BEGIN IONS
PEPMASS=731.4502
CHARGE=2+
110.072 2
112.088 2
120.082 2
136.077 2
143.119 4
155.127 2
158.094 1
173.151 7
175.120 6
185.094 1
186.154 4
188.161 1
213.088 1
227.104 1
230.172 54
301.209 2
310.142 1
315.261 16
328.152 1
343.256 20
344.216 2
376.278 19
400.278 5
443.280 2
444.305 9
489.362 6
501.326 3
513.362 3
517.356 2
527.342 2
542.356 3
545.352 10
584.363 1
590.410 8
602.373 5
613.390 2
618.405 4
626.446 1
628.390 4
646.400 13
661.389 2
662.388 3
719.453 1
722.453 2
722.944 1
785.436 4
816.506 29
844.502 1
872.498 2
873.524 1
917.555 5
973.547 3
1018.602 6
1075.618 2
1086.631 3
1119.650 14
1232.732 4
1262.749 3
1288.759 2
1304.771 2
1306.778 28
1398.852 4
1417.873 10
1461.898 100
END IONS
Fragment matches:
m/z 1461.898: precursor
m/z 230.172: tag ion
m/z 816.506: y5
m/z 343.256: b1
m/z 376.278: y1
m/z 315.261: a1
m/z 1119.650: y8
m/z 646.400: b4
m/z 545.352: b3
m/z 444.305: b2
m/z 590.410: y3
m/z 1018.602: y7
m/z 489.362: y2
m/z 917.555: y6
m/z 628.390: b4-H2O
m/z 618.405: a4
m/z 973.547: b7
m/z 1086.631: b8
m/z 517.356: a3
m/z 527.342: b3-H2O
m/z 722.453: precursor-H2O(2+)
m/z 872.498: b6
m/z 310.142: int(TPE-H2O)
m/z 328.152: int(TPE)
m/z 719.453: y4
m/z 722.944: precursor-NH3(2+)
m/z 844.502: a6
Ranked matches:
1) (+229.16)-ITTTPETLK(+229.16) (0.99)
Cleavages seen: 8 of 8
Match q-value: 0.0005
Order not fixed by the main ion series: none

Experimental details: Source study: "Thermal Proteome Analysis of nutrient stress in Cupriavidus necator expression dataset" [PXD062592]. Organism of origin: Cupriavidus necator H16. Recorded for this sample: strain: H16; material: cells. Digestion of the proteins employed trypsin. Instrument = Q Exactive. Where isotope peaks gave a fragment's charge, it was converted to its singly charged m/z.